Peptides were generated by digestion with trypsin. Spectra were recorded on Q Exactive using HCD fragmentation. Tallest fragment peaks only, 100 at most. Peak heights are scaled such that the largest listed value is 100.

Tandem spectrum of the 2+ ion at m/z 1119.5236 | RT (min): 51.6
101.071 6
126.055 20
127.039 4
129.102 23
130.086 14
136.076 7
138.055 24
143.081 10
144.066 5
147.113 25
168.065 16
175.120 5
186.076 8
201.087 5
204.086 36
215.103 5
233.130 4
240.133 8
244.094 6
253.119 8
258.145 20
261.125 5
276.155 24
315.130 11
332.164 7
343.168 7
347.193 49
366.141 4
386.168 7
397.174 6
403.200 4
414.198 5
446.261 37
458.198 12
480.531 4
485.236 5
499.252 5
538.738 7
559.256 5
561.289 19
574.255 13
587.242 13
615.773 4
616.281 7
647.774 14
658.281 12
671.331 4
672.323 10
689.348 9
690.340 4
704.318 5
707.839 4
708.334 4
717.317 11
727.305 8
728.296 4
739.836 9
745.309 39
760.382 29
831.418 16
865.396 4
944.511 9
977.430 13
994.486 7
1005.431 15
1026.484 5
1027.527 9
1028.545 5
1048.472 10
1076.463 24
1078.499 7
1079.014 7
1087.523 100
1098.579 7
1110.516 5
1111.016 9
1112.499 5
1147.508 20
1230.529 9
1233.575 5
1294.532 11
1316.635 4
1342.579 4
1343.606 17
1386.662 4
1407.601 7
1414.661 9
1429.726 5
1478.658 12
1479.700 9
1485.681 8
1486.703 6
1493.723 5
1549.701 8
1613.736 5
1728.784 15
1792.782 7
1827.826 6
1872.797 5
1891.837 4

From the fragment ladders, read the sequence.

For precursor m/z 1119.5236 and charge 2+: neutral mass 2237.033 Da.

y ions: C-terminus first, starting mass water plus a proton (19.018):
y1 147.113: +128.095 = K
y2 276.155: +129.042 = E
y3 347.193: +71.038 = A
y4 446.261: +99.068 = V
y5 561.289: +115.028 = D
y6 689.348: +128.059 = Q
y7 760.382: +71.034 = A
y8 831.418: +71.036 = A
y9 944.511: +113.093 = L/I
y 1493.723: +549.212 = residues not identified by this step
How far from the last y ion to MH+? 744.32 = residues not identified by this step

The b ladder begins at 1.007 (a proton) and is read from the N-terminus:
b 343.168: +342.161 = a gap consistent with R + W
b 458.198: +115.030 = D
b 587.242: +129.044 = E
b 658.281: +71.039 = A
b 745.309: +87.028 = S
b 1005.431: +260.122 = a gap consistent with L/I + M(+15.99), or P + Y
b 1076.463: +71.032 = A
b 1147.508: +71.045 = A
b 1294.532: +147.024 = M(+15.99)
b 1407.601: +113.069 = L/I
b 1478.658: +71.057 = A
b 1549.701: +71.043 = A
b 1792.782: +243.081 = a gap consistent with D + Q, or E + N, or G + W
b 1891.837: +99.055 = V
(MH+ - H2O) less the final b ion: 328.19 = residues not identified by this step

Partial sequence: (342.161 Da)DEAS(260.122 Da)AAM[+15.9949]LAAQDVAEK. Any L could be I.

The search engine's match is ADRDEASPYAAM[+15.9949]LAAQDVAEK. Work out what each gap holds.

Gap 342.161 -> ADR (342.165)
Gap 260.122 -> PY (260.116)
Its calculated mass is 2237.027 Da, and the precursor gives 2237.033.

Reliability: 0.99
Annotation: 147.113 [y1 +K], 276.155 [y2 +E], 347.193 [y3 +A], 446.261 [y4 +V], 561.289 [y5 +D], 689.348 [y6 +Q], 760.382 [y7 +A], 831.418 [y8 +A], 944.511 [y9 +L], 1493.723 [y14], 1026.484 [y19 2+], 343.168 [b3 +ADR], 458.198 [b4 +D], 587.242 [b5 +E], 658.281 [b6 +A], 745.309 [b7 +S], 1005.431 [b9 +PY], 1076.463 [b10 +A], 538.738 [b10 2+], 1147.508 [b11 +A], 574.255 [b11 2+], 1294.532 [b12 +M[+15.9949]], 647.774 [b12 2+], 1407.601 [b13 +L], 704.318 [b13 2+], 1478.658 [b14 +A], 739.836 [b14 2+], 1549.701 [b15 +A], 1792.782 [b17 +QD], 1891.837 [b18 +V], 129.102 [y1-H2O], 130.086 [y1-NH3], 258.145 [y2-H2O], 671.331 [y6-H2O], 672.323 [y6-NH3], 1098.579 [y11-CH4SO], 690.340 [y13-NH3 2+], 1429.726 [y14-CH4SO], 994.486 [y19-CH4SO 2+], 727.305 [b7-H2O], 728.296 [b7-NH3], 1414.661 [b14-CH4SO], 1728.784 [b17-CH4SO], 717.317 [a7], 977.430 [a9], 1048.472 [a10], 1087.523 [precursor-CH4SO 2+], 1110.516 [precursor-H2O 2+], 1111.016 [precursor-NH3 2+], 143.081 [int. AA], 201.087 [int. EA], 215.103 [int. DV], 233.130 [int. PY-CO], 244.094 [int. QD], 261.125 [int. PY], 315.130 [int. AQD], 332.164 [int. PYA], 386.168 [int. AAQD], 403.200 [int. PYAA], 414.198 [int. AQDV], 101.071 [imm(Q)], 136.076 [imm(Y)]